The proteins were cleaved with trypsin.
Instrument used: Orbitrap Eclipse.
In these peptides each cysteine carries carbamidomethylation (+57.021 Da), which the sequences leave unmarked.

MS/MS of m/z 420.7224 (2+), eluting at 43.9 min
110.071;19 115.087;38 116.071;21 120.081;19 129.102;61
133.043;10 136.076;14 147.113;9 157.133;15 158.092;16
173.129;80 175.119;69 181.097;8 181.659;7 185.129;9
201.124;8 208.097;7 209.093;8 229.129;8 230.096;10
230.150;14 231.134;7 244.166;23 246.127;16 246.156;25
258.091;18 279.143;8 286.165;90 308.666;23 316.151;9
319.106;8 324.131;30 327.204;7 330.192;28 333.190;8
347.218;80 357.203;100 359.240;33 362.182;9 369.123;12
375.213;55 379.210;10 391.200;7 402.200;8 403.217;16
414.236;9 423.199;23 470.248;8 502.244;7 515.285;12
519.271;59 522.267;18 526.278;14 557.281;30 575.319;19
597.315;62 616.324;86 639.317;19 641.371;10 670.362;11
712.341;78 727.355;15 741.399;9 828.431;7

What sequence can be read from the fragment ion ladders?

With a charge of 2+, the precursor at m/z 420.7224 amounts to 839.430 Da as a neutral molecule.

Start at 19.018 (water plus a proton) and follow the y series from the C-terminus:
y1 175.119: +156.101 = R
y3 379.210: +204.091 = a gap that fits F + G (order open)
y4 526.278: +147.068 = F
y5 597.315: +71.037 = A
y6 712.341: +115.026 = D
Last y ion to whole peptide (MH+): 128.10 = K

Together the steps give KDAF[gap 204.091]R, with each open stretch written as its mass.

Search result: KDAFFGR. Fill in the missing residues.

204.091: FG, 204.090 by calculation
The peptide's calculated mass is 839.429 Da.

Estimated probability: 99%
Peaks accounted for:
ion	m/z
imm F	120.08
y1-NH3	158.09
y1	175.12
y3-NH3	362.18
y3	379.21
y4	526.28
y5	597.32
y6	712.34